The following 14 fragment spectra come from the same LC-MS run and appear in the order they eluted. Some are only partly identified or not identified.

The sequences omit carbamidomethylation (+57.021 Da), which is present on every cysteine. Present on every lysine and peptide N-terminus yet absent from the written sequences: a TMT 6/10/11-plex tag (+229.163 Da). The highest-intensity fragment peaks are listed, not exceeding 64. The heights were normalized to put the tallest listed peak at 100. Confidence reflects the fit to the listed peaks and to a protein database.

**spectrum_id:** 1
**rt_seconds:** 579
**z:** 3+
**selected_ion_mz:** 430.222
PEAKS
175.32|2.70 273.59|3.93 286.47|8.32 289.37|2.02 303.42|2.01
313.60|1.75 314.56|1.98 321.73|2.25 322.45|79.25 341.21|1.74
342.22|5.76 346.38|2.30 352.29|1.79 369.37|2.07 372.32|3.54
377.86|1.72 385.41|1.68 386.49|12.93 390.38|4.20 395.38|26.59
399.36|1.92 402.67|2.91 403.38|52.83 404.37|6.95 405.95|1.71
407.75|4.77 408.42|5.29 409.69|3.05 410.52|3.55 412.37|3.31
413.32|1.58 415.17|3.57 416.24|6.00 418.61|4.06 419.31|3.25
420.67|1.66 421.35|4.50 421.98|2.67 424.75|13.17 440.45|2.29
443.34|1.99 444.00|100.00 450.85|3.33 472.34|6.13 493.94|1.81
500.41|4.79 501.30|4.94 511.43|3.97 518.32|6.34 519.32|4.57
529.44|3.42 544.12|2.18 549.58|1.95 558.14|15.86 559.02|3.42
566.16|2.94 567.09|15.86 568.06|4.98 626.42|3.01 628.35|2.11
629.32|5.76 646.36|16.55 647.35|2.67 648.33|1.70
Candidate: RAADQN[Deamidated]GGGGR
Estimated confidence: 0.99
Mods: deamidation on N6
Elemental formula: C47[13C]4H86N19[15N]O19
Theoretical neutral mass: 1287.6483 Da
Bond coverage: 6 of 10
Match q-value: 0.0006
Organism: Homo sapiens
Peaks accounted for:
m/z 175.32: y1
m/z 289.37: y3
m/z 346.38: y4
m/z 403.38: y5
m/z 518.32: y6
m/z 646.36: y7
m/z 322.45: b4++
m/z 444.00: b6++
m/z 558.14: b10++
m/z 386.49: b5++ or b1
m/z 404.37: y5 M+1
m/z 647.35: y7 M+1

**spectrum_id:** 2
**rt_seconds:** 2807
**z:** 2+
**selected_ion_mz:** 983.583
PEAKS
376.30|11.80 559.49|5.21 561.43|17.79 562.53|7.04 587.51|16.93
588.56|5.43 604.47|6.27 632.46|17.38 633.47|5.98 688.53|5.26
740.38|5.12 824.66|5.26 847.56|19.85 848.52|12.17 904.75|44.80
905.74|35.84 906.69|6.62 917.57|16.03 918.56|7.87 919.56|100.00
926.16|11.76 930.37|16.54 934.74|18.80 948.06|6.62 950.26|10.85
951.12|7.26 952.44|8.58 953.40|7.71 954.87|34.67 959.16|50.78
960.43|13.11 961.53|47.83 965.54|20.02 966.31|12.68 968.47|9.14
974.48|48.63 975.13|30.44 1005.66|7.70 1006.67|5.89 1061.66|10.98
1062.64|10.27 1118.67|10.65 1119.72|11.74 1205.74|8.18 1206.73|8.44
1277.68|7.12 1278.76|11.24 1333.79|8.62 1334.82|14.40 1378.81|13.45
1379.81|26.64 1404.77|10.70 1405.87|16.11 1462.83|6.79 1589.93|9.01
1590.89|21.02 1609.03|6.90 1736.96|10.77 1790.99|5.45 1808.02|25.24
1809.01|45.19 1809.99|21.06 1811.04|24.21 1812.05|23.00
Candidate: KTSETLSQAGQK at M+1
Estimated confidence: 0.99
Mods: only the fixed ones
Elemental formula: C76[13C]12H152N19[15N]3O27
Theoretical neutral mass: 1964.1511 Da
Bond coverage: 9 of 11
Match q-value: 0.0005
Organism: Homo sapiens
Peaks accounted for:
m/z 376.30: y1
m/z 561.43: y3
m/z 632.46: y4
m/z 847.56: y6
m/z 1061.66: y8
m/z 1277.68: y10
m/z 1378.81: y11
m/z 587.51: b1
m/z 688.53: b2
m/z 904.75: b4
m/z 1005.66: b5
m/z 1118.67: b6
m/z 1205.74: b7
m/z 1333.79: b8
m/z 1404.77: b9
m/z 1589.93: b11
m/z 559.49: a1
m/z 974.48: precursor-H2O++
m/z 562.53: y3 M+1
m/z 588.56: b1 M+1
m/z 633.47: y4 M+1
m/z 848.52: y6 M+1
m/z 1006.67: b5 M+1

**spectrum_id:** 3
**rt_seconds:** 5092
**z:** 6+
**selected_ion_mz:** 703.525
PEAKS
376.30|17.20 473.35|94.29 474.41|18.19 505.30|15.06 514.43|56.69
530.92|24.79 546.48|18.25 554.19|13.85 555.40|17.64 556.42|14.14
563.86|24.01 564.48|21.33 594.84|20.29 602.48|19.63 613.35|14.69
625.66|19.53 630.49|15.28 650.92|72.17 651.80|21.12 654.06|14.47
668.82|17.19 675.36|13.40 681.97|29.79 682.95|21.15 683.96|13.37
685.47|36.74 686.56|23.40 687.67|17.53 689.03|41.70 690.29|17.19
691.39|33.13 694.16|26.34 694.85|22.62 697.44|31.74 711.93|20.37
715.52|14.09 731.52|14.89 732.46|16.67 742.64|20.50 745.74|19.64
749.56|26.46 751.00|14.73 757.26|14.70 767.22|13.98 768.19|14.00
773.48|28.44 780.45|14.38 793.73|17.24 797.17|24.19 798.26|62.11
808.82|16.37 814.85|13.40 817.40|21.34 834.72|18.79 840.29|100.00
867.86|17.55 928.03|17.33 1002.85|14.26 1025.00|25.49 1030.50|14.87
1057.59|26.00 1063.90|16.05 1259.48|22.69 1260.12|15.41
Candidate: SENENQEQIEESKEQQEPSSGGSVVPTVQEPK at M+1
Estimated confidence: 0.85
Mods: only the fixed ones
Elemental formula: C168[13C]12H291N44[15N]3O68
Theoretical neutral mass: 4214.1071 Da
Bond coverage: 5 of 31
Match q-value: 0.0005
Organism: Homo sapiens
Peaks accounted for:
m/z 376.30: y1
m/z 473.35: y2
m/z 602.48: y3
m/z 514.43: y7++
m/z 685.47: y11++
m/z 474.41: y2 M+1

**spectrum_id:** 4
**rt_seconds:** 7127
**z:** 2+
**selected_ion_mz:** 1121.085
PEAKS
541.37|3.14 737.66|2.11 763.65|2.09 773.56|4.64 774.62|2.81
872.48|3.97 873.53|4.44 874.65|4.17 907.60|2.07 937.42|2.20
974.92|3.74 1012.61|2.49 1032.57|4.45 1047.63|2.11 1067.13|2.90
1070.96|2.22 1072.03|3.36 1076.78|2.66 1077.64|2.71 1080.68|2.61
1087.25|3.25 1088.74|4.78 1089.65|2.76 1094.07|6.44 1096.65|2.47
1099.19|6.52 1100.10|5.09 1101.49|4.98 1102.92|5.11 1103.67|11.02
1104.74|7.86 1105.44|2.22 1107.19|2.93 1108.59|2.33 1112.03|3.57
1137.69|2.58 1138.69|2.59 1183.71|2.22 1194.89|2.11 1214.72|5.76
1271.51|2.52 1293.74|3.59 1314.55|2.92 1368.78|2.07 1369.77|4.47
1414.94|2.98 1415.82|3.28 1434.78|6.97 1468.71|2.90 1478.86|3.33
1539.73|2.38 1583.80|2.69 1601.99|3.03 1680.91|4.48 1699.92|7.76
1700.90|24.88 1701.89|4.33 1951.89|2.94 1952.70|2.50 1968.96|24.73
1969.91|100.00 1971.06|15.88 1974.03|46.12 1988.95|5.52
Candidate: ISASNAVCAPLTWVPGDPR at M+1
Estimated confidence: 0.55
Alternative assignments: ISASN[Deamidated]AVCAPLTWVPGDPR (prob. 0.20)
Deamidation and a 13C precursor both add about 1 Da.
Peaks accounted for (top candidate):
m/z 541.37: y5
m/z 1137.69: y10
m/z 1368.78: y12
m/z 773.56: b6
m/z 872.48: b7
m/z 1032.57: b8
m/z 1103.67: b9
m/z 1414.94: b12
m/z 1699.92: b14
m/z 1968.96: b17
m/z 1183.71: b10-NH3
m/z 1583.80: b13-NH3
m/z 1951.89: b17-NH3
m/z 774.62: b6 M+1
m/z 1104.74: b9 M+1
m/z 1415.82: b12 M+1
m/z 1952.70: b17-NH3 M+1

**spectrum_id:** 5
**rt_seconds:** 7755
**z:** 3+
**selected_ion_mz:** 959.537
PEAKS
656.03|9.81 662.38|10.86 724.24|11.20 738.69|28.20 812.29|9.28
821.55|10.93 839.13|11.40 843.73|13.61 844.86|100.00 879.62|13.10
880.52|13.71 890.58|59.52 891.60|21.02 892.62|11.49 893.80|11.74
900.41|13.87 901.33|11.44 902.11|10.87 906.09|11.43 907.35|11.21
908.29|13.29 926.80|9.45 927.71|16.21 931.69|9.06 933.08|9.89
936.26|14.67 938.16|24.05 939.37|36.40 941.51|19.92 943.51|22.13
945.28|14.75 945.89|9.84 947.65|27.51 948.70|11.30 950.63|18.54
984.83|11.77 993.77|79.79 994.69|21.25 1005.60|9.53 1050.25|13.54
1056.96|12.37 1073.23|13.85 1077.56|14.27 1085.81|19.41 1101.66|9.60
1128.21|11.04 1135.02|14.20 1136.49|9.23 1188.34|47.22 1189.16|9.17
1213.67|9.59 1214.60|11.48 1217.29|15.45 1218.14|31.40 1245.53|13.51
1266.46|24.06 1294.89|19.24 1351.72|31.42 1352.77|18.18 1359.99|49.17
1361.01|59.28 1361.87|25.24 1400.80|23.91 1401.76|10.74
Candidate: DRPFMGGQKPNLADLAVYGVLR at M+1
Estimated confidence: 0.99
Mods: only the fixed ones
Elemental formula: C124[13C]8H213N33[15N]2O34S
Theoretical neutral mass: 2874.5944 Da
Bond coverage: 12 of 21
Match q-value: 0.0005
Organism: Homo sapiens
Peaks accounted for:
m/z 890.58: y8
m/z 1005.60: y9
m/z 1400.80: y13
m/z 879.62: y14++
m/z 943.51: y15++
m/z 1188.34: y20++
m/z 1266.46: y21++
m/z 844.86: y21+++
m/z 738.69: b9++
m/z 900.41: b12++
m/z 936.26: b13++
m/z 993.77: b14++
m/z 1050.25: b15++
m/z 1085.81: b16++
m/z 1294.89: b20++
m/z 1351.72: b21++
m/z 891.60: y8 M+1
m/z 1401.76: y13 M+1

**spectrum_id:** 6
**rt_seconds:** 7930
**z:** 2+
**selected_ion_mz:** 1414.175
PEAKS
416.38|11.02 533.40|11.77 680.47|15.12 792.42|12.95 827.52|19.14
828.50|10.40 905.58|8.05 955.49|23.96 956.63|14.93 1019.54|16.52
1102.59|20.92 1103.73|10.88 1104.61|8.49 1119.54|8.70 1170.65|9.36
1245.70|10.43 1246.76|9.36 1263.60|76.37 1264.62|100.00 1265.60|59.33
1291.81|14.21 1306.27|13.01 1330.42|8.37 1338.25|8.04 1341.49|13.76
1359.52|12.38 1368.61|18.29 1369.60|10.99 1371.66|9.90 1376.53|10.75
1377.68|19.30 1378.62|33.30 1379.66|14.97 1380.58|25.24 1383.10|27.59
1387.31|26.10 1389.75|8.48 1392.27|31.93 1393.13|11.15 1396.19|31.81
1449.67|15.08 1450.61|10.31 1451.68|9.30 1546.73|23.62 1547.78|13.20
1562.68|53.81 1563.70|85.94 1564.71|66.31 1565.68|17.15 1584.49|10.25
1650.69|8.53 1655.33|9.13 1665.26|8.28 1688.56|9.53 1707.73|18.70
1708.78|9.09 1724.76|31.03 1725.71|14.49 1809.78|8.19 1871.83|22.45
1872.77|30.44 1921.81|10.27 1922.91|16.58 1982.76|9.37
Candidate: TTTFFQFCN[Deamidated]ADSGTLLCTDVAAR at M+1
Estimated confidence: 0.90
Mods: deamidation on N9
Elemental formula: C119[13C]4H189N30[15N]O41S2
Theoretical neutral mass: 2825.3203 Da
Bond coverage: 14 of 22
Organism: Homo sapiens
Peaks accounted for:
m/z 416.38: y4
m/z 792.42: y7
m/z 905.58: y8
m/z 1119.54: y10
m/z 1263.60: y12
m/z 1378.62: y13
m/z 1449.67: y14
m/z 1564.71: y15
m/z 1724.76: y16
m/z 1871.83: y17
m/z 533.40: b3
m/z 680.47: b4
m/z 827.52: b5
m/z 955.49: b6
m/z 1102.59: b7
m/z 1377.68: b9
m/z 1563.70: b11
m/z 1650.69: b12
m/z 1707.73: b13
m/z 1921.81: b15
m/z 1245.70: b8-NH3 or y12-H2O
m/z 1546.73: y15-H2O or b11-NH3
m/z 828.50: b5 M+1
m/z 956.63: b6 M+1
m/z 1103.73: b7 M+1
m/z 1379.66: y13 M+1
m/z 1450.61: y14 M+1
m/z 1565.68: y15 M+1
m/z 1708.78: b13 M+1
m/z 1725.71: y16 M+1
m/z 1872.77: y17 M+1

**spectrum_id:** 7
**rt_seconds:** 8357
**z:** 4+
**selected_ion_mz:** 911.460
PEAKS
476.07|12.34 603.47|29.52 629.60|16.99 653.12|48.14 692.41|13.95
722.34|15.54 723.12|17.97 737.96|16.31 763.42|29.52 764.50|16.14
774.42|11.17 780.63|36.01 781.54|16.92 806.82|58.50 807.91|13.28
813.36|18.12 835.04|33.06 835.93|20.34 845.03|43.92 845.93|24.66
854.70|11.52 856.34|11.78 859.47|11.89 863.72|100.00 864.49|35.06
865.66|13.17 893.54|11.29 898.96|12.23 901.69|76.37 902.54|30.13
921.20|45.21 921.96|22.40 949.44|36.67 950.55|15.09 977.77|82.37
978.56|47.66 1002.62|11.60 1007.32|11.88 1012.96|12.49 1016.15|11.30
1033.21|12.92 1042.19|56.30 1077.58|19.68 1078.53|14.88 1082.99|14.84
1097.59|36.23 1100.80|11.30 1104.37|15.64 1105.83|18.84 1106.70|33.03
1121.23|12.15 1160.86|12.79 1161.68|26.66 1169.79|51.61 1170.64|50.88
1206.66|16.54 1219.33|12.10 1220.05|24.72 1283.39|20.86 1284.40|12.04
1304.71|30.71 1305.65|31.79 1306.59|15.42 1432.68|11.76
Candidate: FVSEAWQQVQQQLDGGPAGEGGPRPVQYVER at M+1
Estimated confidence: 0.50
Alternative assignments: FVSEAWQQVQQQLDGGPAGEGGPRPVQ[Deamidated]YVER (prob. 0.15); FVSEAWQQVQQQ[Deamidated]LDGGPAGEGGPRPVQYVER (prob. 0.05)
Peaks accounted for (top candidate):
m/z 629.60: y11++
m/z 722.34: y13++
m/z 806.82: y15++
m/z 835.04: y16++
m/z 863.72: y17++
m/z 921.20: y18++
m/z 977.77: y19++
m/z 1105.83: y21++
m/z 1169.79: y22++
m/z 1219.33: y23++
m/z 813.36: y23+++
m/z 1283.39: y24++
m/z 692.41: b4
m/z 763.42: b5
m/z 949.44: b6
m/z 1077.58: b7
m/z 1304.71: b9
m/z 1432.68: b10
m/z 1016.15: b16++
m/z 764.50: b5 M+1
m/z 950.55: b6 M+1
m/z 1078.53: b7 M+1

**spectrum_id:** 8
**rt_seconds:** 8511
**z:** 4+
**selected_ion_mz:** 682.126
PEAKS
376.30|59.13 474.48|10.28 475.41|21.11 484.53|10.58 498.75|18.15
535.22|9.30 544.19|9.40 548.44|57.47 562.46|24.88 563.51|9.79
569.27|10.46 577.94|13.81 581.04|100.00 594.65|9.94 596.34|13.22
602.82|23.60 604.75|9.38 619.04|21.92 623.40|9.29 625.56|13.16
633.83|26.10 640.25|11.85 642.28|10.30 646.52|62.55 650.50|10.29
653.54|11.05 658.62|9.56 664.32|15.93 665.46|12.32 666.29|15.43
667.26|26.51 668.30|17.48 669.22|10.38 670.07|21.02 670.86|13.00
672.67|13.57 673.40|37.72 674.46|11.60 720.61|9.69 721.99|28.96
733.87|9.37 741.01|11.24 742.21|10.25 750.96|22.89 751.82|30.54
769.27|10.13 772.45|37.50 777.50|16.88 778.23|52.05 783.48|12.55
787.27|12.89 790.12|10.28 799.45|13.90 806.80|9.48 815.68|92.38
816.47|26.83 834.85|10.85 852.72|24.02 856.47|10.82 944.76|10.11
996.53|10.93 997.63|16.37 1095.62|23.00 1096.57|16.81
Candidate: EFLTFEVPLNDSGSAGLGVSVK at M+1
Estimated confidence: 0.90
Mods: only the fixed ones
Elemental formula: C118[13C]8H200N26[15N]2O38
Theoretical neutral mass: 2723.4787 Da
Bond coverage: 5 of 21
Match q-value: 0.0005
Organism: Homo sapiens
Peaks accounted for:
m/z 376.30: y1
m/z 475.41: y2
m/z 562.46: y3
m/z 815.68: y15++
m/z 996.53: b6
m/z 1095.62: b7
m/z 548.44: b7++
m/z 563.51: y3 M+1
m/z 1096.57: b7 M+1

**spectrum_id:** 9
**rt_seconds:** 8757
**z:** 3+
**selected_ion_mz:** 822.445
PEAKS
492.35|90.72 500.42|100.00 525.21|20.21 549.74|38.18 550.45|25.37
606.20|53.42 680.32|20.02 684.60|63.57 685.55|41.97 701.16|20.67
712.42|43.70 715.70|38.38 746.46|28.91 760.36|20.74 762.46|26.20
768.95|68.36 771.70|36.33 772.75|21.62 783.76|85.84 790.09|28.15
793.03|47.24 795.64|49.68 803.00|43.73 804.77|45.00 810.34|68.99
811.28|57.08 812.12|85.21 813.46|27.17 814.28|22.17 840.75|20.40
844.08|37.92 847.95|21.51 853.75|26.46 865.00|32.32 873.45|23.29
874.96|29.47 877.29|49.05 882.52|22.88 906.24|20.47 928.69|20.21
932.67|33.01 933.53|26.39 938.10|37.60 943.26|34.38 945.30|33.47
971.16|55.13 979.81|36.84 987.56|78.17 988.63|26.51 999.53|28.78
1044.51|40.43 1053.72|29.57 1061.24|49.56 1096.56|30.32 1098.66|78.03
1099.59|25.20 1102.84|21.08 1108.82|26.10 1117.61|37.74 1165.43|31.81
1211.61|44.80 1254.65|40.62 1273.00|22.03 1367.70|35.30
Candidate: LGDAVEQGVINN[Deamidated]TVLGYFIGR
Estimated confidence: 0.50
Alternative assignments: LGDAVEQGVIN[Deamidated]NTVLGYFIGR (prob. 0.40)
Localization is not certain.
Organism: Homo sapiens
Peaks accounted for (top candidate):
m/z 492.35: y4
m/z 712.42: y6
m/z 1254.65: y11
m/z 1367.70: y12
m/z 684.60: y12++
m/z 999.53: b8
m/z 1098.66: b9
m/z 771.70: b13++
m/z 906.24: b16++
m/z 987.56: b17++
m/z 1061.24: b18++
m/z 1117.61: b19++
m/z 812.12: b14-H2O++
m/z 1108.82: b19-H2O++
m/z 762.46: y14++ or b13-H2O++
m/z 1099.59: b9 M+1

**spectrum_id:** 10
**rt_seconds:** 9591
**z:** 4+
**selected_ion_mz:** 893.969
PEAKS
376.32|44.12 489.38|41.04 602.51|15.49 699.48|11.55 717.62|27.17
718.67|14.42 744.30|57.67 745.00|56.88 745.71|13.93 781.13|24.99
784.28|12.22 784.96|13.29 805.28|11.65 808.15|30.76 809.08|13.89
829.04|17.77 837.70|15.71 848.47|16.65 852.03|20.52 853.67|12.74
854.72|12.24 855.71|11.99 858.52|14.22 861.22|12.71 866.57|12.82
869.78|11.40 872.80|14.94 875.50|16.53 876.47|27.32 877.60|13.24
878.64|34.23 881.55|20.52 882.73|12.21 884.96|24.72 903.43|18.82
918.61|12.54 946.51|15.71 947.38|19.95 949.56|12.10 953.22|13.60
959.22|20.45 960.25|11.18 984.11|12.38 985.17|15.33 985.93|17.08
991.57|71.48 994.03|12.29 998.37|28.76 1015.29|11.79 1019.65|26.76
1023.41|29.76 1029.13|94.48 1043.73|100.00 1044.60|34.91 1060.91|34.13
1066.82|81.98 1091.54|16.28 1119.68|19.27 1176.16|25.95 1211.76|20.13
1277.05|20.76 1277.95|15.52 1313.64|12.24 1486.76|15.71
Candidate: unidentified

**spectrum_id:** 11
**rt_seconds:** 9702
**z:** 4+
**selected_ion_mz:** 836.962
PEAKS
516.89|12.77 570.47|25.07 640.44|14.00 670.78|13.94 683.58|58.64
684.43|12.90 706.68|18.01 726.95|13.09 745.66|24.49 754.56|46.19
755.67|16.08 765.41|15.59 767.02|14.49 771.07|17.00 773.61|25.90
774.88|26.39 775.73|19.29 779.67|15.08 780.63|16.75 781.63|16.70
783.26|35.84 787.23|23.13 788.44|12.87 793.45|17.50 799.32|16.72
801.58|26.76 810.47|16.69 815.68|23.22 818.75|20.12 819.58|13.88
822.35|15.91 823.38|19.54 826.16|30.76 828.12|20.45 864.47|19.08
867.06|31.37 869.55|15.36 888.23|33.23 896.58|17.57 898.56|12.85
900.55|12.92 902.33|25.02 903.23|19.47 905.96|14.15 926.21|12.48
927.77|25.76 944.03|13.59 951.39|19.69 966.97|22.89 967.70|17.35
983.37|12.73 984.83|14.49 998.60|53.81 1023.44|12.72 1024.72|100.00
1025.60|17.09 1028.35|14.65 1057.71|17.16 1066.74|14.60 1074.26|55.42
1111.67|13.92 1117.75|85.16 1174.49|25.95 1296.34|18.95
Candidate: IGGILAN[Deamidated]ELSVDEAALHAAVIAINEAIDRR
Estimated confidence: 0.95
Mods: deamidation on N7
Elemental formula: C143[13C]4H247N40[15N]O47
Theoretical neutral mass: 3343.8303 Da
Bond coverage: 10 of 29
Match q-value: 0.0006
Organism: Homo sapiens
Peaks accounted for:
m/z 1057.71: y9
m/z 867.06: y16++
m/z 1024.72: y19++
m/z 1074.26: y20++
m/z 1117.75: y21++
m/z 1174.49: y22++
m/z 783.26: y22+++
m/z 826.16: y23+++
m/z 1296.34: y24++
m/z 888.23: y25+++
m/z 570.47: b4
m/z 754.56: b6
m/z 869.55: b7
m/z 998.60: b8
m/z 1111.67: b9
m/z 683.58: b5 or y19+++
m/z 755.67: b6 M+1

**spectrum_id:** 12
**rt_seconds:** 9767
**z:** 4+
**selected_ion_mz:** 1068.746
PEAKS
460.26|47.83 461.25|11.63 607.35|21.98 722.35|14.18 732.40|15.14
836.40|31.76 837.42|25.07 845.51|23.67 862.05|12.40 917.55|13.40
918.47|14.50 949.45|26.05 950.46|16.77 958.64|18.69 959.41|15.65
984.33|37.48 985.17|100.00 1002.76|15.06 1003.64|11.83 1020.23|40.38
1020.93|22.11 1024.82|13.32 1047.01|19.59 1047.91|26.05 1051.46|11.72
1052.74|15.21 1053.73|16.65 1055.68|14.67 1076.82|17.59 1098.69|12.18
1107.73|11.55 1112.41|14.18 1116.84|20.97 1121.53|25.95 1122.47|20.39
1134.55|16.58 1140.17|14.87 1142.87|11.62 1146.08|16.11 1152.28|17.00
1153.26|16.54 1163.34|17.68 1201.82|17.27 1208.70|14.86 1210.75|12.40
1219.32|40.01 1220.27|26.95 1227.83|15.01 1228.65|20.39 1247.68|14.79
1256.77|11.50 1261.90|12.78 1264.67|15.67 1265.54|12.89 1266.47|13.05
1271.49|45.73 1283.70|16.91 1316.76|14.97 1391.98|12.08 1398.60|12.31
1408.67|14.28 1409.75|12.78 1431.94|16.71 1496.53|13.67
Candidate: DCAGVILYSAECATQVALDGIQCFGGN[Deamidated]GYINDFPMGR at M+2
Estimated confidence: 0.75
Alternative assignments: DCAGVILYSAECATQVALDGIQCFGGNGYIN[Deamidated]DFPMGR at M+2 (prob. 0.05)
Peaks accounted for (top candidate):
m/z 460.26: y4
m/z 607.35: y5
m/z 722.35: y6
m/z 836.40: y7
m/z 949.45: y8
m/z 1112.41: y9
m/z 1398.60: y13
m/z 917.55: y16++
m/z 1002.76: y18++
m/z 1116.84: y20++
m/z 1152.28: y21++
m/z 1201.82: y22++
m/z 1431.94: y26++
m/z 1496.53: y27++
m/z 732.40: b5
m/z 845.51: b6
m/z 958.64: b7
m/z 1121.53: b8
m/z 1208.70: b9
m/z 1408.67: b11
m/z 1020.23: b17++
m/z 1076.82: b18++
m/z 1219.32: b21++
m/z 461.25: y4 M+1
m/z 950.46: y8 M+1
m/z 1122.47: b8 M+1
m/z 1409.75: b11 M+1

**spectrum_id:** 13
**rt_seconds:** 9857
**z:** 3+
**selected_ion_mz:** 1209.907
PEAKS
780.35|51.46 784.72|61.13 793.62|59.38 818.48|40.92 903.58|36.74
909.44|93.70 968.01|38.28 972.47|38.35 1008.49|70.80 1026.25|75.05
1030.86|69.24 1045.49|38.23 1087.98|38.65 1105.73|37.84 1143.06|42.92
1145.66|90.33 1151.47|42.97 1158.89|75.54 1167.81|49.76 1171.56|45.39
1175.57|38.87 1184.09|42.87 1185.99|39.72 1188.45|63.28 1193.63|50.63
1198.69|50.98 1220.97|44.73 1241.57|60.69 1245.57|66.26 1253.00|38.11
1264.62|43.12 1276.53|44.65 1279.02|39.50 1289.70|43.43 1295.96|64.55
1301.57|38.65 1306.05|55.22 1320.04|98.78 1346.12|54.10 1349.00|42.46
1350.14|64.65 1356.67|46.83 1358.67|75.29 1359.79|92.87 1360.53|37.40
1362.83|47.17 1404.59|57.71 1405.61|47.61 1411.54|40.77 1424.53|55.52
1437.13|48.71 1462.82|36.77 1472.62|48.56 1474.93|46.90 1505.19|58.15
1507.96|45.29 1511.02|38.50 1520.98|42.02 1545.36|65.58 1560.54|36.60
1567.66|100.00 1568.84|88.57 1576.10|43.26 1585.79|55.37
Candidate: EGCELINEALNLFNNVYGAMHVETCACLR at M+1
Estimated confidence: 0.98
Mods: only the fixed ones
Elemental formula: C151[13C]4H245N42[15N]O49S4
Theoretical neutral mass: 3625.6989 Da
Bond coverage: 13 of 28
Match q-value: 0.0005
Organism: Homo sapiens
Peaks accounted for:
m/z 780.35: y6
m/z 909.44: y7
m/z 1008.49: y8
m/z 1276.53: y10
m/z 1404.59: y12
m/z 1567.66: y13
m/z 1045.49: b7
m/z 1245.57: b9
m/z 1358.67: b10
m/z 1472.62: b11
m/z 1585.79: b12
m/z 1241.57: b20++
m/z 1359.79: b22++
m/z 1474.93: b24++
m/z 1405.61: y12 M+1
m/z 1568.84: y13 M+1

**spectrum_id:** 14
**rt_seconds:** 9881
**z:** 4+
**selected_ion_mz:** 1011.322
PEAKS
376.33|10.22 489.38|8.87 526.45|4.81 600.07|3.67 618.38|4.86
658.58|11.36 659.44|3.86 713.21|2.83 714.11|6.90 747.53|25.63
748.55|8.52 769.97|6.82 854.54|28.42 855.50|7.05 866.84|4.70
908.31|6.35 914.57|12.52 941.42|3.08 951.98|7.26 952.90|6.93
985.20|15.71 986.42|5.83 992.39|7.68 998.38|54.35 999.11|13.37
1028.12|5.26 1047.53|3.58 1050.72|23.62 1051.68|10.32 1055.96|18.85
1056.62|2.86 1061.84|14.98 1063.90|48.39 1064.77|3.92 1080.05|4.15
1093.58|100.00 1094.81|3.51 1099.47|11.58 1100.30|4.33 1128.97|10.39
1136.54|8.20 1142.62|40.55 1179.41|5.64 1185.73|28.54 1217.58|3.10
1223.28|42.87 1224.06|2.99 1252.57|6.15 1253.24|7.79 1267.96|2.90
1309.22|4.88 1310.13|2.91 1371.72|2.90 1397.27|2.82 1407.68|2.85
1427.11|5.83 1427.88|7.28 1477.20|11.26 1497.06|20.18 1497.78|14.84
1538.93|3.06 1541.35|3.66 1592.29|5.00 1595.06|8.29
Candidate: SMPIPVPVPMFLPTTLESTDKIVETIEELK
Estimated confidence: 0.90
Mods: only the fixed ones
Elemental formula: C177[13C]12H312N35[15N]3O53S2
Theoretical neutral mass: 4041.2642 Da
Bond coverage: 11 of 29
Organism: Homo sapiens
Peaks accounted for:
m/z 376.33: y1
m/z 489.38: y2
m/z 618.38: y3
m/z 747.53: y4
m/z 1309.22: y19++
m/z 1497.06: y22++
m/z 998.38: y22+++
m/z 1595.06: y24++
m/z 1063.90: y24+++
m/z 658.58: b4
m/z 854.54: b6
m/z 1050.72: b8
m/z 1538.93: b12
m/z 1477.20: b23++
m/z 1541.35: b24++
m/z 659.44: b4 M+1
m/z 748.55: y4 M+1
m/z 855.50: b6 M+1
m/z 1051.68: b8 M+1

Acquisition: The sample comes from Homo sapiens. The protease here was trypsin. Instrument = Orbitrap Fusion Lumos; fragmentation = CID. The fragment scans are low resolution (about ±0.5 m/z).